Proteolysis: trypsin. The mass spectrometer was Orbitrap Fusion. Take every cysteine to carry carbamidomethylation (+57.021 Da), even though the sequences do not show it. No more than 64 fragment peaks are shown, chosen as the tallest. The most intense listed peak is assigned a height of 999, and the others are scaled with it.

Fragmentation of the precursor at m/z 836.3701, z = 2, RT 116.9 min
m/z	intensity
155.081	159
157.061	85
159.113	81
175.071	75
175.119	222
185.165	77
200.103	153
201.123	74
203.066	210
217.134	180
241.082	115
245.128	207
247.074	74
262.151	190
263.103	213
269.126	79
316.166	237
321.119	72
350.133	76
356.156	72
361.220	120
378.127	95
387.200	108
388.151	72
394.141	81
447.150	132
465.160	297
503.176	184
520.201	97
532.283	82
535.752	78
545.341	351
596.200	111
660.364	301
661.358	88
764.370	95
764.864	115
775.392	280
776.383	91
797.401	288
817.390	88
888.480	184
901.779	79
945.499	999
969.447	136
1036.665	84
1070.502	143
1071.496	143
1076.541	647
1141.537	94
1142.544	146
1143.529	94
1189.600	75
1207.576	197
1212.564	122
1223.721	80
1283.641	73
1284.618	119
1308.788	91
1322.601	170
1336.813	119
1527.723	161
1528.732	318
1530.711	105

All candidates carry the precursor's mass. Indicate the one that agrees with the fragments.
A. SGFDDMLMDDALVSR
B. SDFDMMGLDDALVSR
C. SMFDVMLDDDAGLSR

B, SDFDMMGLDDALVSR. Matching b and y ions: 6 for A, 15 for B and 2 for C.

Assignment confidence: 99%
Fragment ions:
175.119,y1 +R
262.151,y2 +S
361.220,y3 +V
545.341,y5 +AL
660.364,y6 +D
775.392,y7 +D
888.480,y8 +L
945.499,y9 +G
1076.541,y10 +M
1207.576,y11 +M
1322.601,y12 +D
203.066,b2 +SD
350.133,b3 +F
465.160,b4 +D
596.200,b5 +M
245.128,y2-NH3
447.150,b4-H2O
175.071,a2
247.074,internal DM
263.103,internal DF
378.127,internal DFD
394.141,internal FDM